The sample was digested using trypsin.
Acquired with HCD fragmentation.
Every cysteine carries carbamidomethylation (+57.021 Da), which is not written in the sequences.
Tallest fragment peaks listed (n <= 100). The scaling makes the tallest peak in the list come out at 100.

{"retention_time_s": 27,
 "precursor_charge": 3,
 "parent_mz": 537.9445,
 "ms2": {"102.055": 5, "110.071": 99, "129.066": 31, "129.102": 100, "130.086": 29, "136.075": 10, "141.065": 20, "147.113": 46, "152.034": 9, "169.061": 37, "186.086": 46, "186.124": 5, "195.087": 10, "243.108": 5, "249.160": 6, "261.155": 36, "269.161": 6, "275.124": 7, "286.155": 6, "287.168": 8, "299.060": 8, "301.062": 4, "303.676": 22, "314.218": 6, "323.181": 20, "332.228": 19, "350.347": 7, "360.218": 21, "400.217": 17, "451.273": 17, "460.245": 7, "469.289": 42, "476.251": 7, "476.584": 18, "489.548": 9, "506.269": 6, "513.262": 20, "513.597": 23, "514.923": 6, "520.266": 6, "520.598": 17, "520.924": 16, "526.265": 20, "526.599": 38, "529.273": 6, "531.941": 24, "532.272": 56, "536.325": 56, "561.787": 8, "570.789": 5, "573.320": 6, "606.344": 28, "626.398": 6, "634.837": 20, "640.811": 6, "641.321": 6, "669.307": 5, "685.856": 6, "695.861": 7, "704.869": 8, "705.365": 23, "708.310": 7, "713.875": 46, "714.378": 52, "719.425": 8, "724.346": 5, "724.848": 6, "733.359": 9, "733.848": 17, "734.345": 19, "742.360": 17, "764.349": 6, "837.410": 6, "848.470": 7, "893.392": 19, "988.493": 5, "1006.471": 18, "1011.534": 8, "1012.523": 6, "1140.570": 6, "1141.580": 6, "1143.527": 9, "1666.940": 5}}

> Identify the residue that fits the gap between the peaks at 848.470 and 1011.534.
The two peaks differ by 163.064; this matches tyrosine (Y), residue mass 163.063.

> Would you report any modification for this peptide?
No, none.

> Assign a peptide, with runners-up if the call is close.
#1 GQGTKEYEIHHGKK	99%

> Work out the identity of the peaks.
129.102 y1-H2O; 110.071 imm H; 532.272 p-NH3(3+); 714.378 y12(2+) 13C; 186.086 b2; 147.113 y1; 713.875 y12(2+); 469.289 y4; 169.061 b2-NH3; 130.086 y1-NH3; 606.344 y5; 531.941 p-H2O(3+); 705.365 y12-NH3(2+); 303.676 y5(2+); 360.218 y6(2+); 323.181 int(HGK); 634.837 y10(2+); 332.228 y3; 893.392 b8; 1006.471 b9; 451.273 y4-H2O; 195.087 int(HG); 136.075 imm Y; 1143.527 b10; 733.359 b13(2+); 1011.534 y8; 704.869 y12-H2O(2+); 719.425 y6; 287.168 int(GTK); 561.787 y9-H2O(2+); 476.251 y12(3+); 275.124 int(HH); 848.470 y7; 764.349 b7; 1141.580 y9 13C; 314.218 y3-H2O; 1140.570 y9; 506.269 y8(2+); 269.161 int(GTK-H2O); 724.848 b13-NH3(2+); 570.789 y9(2+); 243.108 b3; 724.346 b13-H2O(2+); 102.055 imm E; 669.307 b12(2+); 186.124 int(GK)